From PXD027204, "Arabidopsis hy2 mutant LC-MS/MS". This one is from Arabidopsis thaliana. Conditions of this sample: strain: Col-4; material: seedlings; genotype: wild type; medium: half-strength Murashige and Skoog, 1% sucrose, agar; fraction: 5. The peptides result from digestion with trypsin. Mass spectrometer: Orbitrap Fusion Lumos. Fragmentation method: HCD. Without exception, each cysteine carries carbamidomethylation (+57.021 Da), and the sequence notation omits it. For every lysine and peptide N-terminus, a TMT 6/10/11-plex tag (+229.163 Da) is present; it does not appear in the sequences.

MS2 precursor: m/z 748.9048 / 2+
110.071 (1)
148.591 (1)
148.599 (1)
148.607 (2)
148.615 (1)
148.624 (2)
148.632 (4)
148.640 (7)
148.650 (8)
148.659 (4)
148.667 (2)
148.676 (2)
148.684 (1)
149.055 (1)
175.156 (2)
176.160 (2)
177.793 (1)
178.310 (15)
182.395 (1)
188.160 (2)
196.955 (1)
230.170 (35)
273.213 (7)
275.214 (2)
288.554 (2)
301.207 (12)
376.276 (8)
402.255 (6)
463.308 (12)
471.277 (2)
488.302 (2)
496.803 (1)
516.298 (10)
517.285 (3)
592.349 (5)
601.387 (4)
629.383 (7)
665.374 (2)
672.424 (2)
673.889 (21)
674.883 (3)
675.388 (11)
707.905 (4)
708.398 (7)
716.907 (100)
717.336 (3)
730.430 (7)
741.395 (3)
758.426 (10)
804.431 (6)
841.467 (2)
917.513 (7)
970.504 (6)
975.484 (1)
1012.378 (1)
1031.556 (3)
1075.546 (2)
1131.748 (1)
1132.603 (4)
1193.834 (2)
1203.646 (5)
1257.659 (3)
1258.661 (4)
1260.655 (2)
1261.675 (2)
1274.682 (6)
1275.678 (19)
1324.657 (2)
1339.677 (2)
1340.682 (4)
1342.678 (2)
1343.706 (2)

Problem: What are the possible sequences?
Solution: ATNLEM[Oxidation]ESK
Estimated confidence: 0.99

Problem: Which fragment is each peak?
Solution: whole tag 230.170, a1 273.213, b1 301.207, y1 376.276, b2 402.255, y2 463.308, a3 488.302, b3 516.298, y3 592.349, a4 601.387, b4 629.383, y4-64 675.388, precursor-64^2 716.907, a5 730.430, b5-17 741.395, b5 758.426, y5-64 804.431, b6-64 841.467, y6-64 917.513, b7-64 970.504, y7-64 1031.556, y8-64 1132.603

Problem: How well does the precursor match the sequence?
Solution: The error is -0.5 ppm, given a calculated m/z of 748.9052.

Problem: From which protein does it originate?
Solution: ATP synthase subunit beta, chloroplastic (atpB, P19366), residues 487 to 495.

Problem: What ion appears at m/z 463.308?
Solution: What appears at m/z 463.308 is y2, namely the last 2 residues (SK), charge 1+.

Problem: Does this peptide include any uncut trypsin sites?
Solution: Zero missed sites.